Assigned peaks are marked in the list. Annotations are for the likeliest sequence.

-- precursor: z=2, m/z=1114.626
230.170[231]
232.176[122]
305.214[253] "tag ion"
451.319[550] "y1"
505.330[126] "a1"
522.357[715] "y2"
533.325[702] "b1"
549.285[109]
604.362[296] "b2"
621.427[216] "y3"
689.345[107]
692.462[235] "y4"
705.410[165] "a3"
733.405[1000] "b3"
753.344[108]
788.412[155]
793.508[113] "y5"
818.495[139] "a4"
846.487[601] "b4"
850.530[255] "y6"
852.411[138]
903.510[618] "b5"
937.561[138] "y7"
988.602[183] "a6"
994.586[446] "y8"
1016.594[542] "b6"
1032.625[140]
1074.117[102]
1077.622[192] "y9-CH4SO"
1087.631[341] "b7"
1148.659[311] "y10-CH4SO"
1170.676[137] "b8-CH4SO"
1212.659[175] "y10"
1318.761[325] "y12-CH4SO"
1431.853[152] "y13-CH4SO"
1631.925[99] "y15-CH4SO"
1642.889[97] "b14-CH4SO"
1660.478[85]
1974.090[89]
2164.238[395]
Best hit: (+304.21)-K(+100.02)AEIGIAM(+15.99)GSGTAVAK(+304.21)
Certainty: fairly confident, 90%
Runners-up: none in contention
Calculated monoisotopic mass: 2227.2379 Da; Share of listed intensity explained: 84%; Bonds covered: 15 of 15; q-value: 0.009; Residues the ladder does not order: none

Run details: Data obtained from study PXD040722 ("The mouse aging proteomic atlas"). Organism: Mus musculus. Peptides were produced with trypsin as the protease. Recorded on Orbitrap Fusion Lumos.